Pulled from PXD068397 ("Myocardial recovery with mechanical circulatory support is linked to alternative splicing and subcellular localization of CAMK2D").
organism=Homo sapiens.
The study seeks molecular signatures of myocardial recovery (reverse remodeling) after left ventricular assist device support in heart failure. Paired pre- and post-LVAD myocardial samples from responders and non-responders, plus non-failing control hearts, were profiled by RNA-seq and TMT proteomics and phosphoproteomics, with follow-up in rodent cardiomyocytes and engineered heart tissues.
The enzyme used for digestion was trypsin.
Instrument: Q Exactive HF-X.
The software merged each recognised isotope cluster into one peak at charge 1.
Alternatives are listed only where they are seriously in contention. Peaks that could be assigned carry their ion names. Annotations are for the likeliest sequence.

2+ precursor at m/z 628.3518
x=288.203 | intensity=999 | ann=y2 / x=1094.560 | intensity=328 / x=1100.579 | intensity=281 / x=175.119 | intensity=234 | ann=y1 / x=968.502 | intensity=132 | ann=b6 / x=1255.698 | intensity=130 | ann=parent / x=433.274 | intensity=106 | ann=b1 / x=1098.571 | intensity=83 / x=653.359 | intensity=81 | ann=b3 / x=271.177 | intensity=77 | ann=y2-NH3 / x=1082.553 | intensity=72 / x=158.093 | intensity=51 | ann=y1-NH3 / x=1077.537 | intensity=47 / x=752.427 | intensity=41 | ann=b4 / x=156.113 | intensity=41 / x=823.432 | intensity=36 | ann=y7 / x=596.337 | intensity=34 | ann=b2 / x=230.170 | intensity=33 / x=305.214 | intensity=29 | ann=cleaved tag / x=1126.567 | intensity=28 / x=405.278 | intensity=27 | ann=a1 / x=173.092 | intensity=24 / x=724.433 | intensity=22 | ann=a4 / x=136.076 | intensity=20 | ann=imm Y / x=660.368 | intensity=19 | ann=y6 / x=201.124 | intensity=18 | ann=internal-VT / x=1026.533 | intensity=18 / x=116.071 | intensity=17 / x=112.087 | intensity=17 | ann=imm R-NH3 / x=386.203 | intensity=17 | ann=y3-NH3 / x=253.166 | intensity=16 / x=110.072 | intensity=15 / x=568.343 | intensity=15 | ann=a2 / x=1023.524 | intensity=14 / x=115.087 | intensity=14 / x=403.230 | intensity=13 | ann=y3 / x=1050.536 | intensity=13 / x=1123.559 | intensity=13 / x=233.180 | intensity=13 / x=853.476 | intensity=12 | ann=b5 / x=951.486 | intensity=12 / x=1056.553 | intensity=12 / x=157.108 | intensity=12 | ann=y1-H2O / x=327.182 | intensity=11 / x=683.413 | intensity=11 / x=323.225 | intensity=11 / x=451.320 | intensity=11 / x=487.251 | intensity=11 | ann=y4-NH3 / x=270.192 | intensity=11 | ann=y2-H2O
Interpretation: (+304.21)-QYGVTDLR (99%)
Theoretical neutral mass: 1254.6893 Da | Bond coverage: 7 of 7 | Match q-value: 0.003 | Protein: Myosin-binding protein C, cardiac-type (MYBPC3, Q14896) | Location: 339-346 | Organism: Homo sapiens | Residues the ladder does not order: none